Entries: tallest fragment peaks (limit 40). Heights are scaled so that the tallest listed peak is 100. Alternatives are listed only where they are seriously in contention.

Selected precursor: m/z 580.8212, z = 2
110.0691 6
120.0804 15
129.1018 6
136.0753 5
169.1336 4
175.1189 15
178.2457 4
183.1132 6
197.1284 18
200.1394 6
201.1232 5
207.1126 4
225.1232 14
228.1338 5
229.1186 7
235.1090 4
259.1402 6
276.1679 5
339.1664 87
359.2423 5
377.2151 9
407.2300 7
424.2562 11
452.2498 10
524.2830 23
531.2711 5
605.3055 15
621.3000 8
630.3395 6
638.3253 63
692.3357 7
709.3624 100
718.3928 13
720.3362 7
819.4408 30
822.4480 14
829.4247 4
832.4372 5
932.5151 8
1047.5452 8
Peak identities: y1 +R (175.1189), y3 +AL (359.2423), y5 +MD (605.3055), y6 +I (718.3928), y7 +T (819.4408), y8 +I (932.5151), y9 +D (1047.5452), y9++ (524.2830), b2 +ID (229.1186), a2 (201.1232)
Assignment: IDITIMDALR
Confidence: very strong, 99%
Modifications: none
Calculated monoisotopic mass: 1159.6271 Da
Share of listed intensity explained: 22%
Bonds covered: 7 of 9
Observed mass: 1159.628 Da

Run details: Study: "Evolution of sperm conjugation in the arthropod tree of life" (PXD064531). Sample details: organism: Cuerna striata; material: spermatostyles (pooled from several males); extract: SDS-PAGE gel slice, in-gel tryptic digest; fraction: gel slice 2. Cleaved with trypsin. For these measurements the instrument was Orbitrap Fusion Lumos.